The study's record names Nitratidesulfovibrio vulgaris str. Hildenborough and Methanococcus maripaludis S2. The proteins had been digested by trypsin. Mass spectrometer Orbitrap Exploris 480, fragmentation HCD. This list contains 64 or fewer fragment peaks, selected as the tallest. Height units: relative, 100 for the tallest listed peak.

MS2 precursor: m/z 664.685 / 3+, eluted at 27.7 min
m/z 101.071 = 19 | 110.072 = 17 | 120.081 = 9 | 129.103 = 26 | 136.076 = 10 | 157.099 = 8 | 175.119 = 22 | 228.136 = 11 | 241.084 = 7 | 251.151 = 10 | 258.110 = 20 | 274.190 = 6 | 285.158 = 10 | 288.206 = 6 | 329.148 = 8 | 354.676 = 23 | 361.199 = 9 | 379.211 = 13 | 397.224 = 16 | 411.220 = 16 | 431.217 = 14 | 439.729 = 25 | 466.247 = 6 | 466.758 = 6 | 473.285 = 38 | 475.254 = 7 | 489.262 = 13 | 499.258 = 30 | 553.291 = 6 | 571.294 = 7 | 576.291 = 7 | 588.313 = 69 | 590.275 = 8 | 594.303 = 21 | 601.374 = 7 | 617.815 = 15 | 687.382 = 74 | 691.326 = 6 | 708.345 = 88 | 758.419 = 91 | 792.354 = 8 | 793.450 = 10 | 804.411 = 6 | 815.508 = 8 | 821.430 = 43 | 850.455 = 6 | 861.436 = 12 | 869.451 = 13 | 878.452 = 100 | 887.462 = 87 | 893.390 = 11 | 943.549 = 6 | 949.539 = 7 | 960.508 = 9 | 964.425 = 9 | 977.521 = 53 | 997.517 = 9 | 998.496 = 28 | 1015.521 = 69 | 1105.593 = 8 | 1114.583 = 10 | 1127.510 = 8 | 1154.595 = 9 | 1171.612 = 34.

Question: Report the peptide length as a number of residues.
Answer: It contains 18 residues.

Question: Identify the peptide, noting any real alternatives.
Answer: HLQSQNIGVQEAVDNALR, probability 99%

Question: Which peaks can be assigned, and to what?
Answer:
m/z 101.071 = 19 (imm. Q) | 110.072 = 17 (imm. H) | 120.081 = 9 (none) | 129.103 = 26 (internal-GV-CO) | 136.076 = 10 (none) | 157.099 = 8 (internal-GV) | 175.119 = 22 (y1) | 228.136 = 11 (internal-NI) | 241.084 = 7 (none) | 251.151 = 10 (b2) | 258.110 = 20 (internal-QE) | 274.190 = 6 (none) | 285.158 = 10 (internal-NIG) | 288.206 = 6 (y2) | 329.148 = 8 (internal-QEA) | 354.676 = 23 (b6++) | 361.199 = 9 (b3-H2O) | 379.211 = 13 (b3) | 397.224 = 16 (none) | 411.220 = 16 (b7++) | 431.217 = 14 (b8-NH3++) | 439.729 = 25 (b8++) | 466.247 = 6 (b4) | 466.758 = 6 (none) | 473.285 = 38 (y4) | 475.254 = 7 (none) | 489.262 = 13 (b9++) | 499.258 = 30 (y9-H2O++) | 553.291 = 6 (b10++) | 571.294 = 7 (none) | 576.291 = 7 (b5-H2O) | 588.313 = 69 (y5) | 590.275 = 8 (none) | 594.303 = 21 (b5) | 601.374 = 7 (none) | 617.815 = 15 (b11++) | 687.382 = 74 (y6) | 691.326 = 6 (none) | 708.345 = 88 (b6) | 758.419 = 91 (y7) | 792.354 = 8 (none) | 793.450 = 10 (none) | 804.411 = 6 (b7-NH3) | 815.508 = 8 (none) | 821.430 = 43 (b7) | 850.455 = 6 (a8) | 861.436 = 12 (none) | 869.451 = 13 (y8-H2O) | 878.452 = 100 (b8) | 887.462 = 87 (y8) | 893.390 = 11 (none) | 943.549 = 6 (none) | 949.539 = 7 (none) | 960.508 = 9 (none) | 964.425 = 9 (none) | 977.521 = 53 (b9) | 997.517 = 9 (y9-H2O) | 998.496 = 28 (y9-NH3) | 1015.521 = 69 (y9) | 1105.593 = 8 (none) | 1114.583 = 10 (y10) | 1127.510 = 8 (none) | 1154.595 = 9 (y11-NH3) | 1171.612 = 34 (y11).